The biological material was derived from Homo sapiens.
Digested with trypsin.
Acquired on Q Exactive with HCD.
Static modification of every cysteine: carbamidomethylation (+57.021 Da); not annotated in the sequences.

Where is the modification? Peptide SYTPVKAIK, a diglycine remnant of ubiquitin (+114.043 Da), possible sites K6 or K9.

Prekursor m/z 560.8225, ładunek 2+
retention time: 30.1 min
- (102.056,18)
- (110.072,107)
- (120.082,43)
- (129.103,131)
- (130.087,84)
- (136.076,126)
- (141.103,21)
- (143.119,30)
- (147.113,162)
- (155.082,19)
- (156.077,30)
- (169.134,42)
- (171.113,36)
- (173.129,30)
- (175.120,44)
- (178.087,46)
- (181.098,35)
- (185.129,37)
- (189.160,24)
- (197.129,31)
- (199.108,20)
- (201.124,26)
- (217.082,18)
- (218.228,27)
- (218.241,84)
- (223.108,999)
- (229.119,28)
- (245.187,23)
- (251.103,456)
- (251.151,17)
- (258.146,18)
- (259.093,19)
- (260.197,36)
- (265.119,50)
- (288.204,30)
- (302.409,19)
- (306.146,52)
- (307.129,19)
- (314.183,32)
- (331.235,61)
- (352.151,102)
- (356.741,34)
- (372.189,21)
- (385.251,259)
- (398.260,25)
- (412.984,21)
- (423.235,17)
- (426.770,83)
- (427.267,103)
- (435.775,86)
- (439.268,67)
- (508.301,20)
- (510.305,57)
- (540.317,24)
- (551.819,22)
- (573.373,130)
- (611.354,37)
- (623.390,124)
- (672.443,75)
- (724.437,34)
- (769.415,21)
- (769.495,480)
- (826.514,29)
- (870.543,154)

Checked against y1 at 147.113, y2 at 260.197 and y3 at 331.235: K6 fits, no fit for K9. Site = K6; peptide = SYTPVK[+114.0429]AIK.

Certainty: 99%
Identified fragments:
223.108 → a2
769.495 → y6
251.103 → b2
385.251 → y6++
147.113 → y1
870.543 → y7
129.103 → y1-H2O
573.373 → y4
136.076 → imm(Y)
623.390 → int(PVK[+114.0429]AI)
427.267 → int(K[+114.0429]AI)
352.151 → b3
435.775 → y7++
130.087 → y1-NH3
426.770 → y7-H2O++
672.443 → y5
439.268 → int(PVK[+114.0429])
331.235 → y3
510.305 → int(PVK[+114.0429]A)
265.119 → int(YT)
169.134 → int(PV-CO)
185.129 → int(AI)
171.113 → int(TP-CO)
260.197 → y2
181.098 → int(TP-H2O)
314.183 → int(K[+114.0429]A)
197.129 → int(PV)
540.317 → int(TPVK[+114.0429])
551.819 → precursor-H2O++
508.301 → y8-H2O++
199.108 → int(TP)